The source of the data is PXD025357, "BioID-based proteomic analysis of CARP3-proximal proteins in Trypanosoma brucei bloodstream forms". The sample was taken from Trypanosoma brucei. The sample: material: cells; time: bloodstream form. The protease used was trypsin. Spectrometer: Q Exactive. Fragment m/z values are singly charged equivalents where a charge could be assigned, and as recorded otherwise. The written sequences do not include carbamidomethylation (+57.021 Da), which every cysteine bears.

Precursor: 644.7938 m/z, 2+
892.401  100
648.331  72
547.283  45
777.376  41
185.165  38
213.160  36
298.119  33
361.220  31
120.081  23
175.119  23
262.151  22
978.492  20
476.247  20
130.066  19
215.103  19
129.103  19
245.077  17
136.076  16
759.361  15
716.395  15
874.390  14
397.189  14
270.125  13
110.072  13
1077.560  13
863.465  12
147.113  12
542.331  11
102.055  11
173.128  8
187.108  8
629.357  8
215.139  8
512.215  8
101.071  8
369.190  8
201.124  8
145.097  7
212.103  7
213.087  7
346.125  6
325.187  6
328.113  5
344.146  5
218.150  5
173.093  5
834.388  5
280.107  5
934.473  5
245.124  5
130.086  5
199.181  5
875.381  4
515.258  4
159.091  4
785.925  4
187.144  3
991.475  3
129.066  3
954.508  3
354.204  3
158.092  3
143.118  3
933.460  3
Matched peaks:
ion	m/z
y1	175.119
y2	262.151
y3	361.220
y4	476.247
y5	547.283
y6	648.331
y7	777.376
y8	892.401
y9	991.475
b2	298.119
b3	397.189
b4	512.215
y1-NH3	158.092
y2-NH3	245.124
y7-H2O	759.361
y8-H2O	874.390
y8-NH3	875.381
b2-H2O	280.107
a2	270.125
a3	369.190
int. TA-CO	145.097
int. TA	173.093
int. VS	187.108
int. VD	215.103
int. DE	245.077
int. DET-H2O	328.113
int. VDE	344.146
int. DET	346.125
imm. Q	101.071
imm. E	102.055
imm. W	159.091
Likeliest peptide: (-17.03)-QWVDETADVSR
Certainty: confident
Runners-up: none found
Mods: cyclisation to pyroglutamate on the N-terminus
Calculated monoisotopic mass: 1287.5731 Da
Precursor error: -0.1 ppm
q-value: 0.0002
Species: Trypanosoma brucei
Observed mass: 1287.573 Da
Residues the ladder does not order: Q1-W2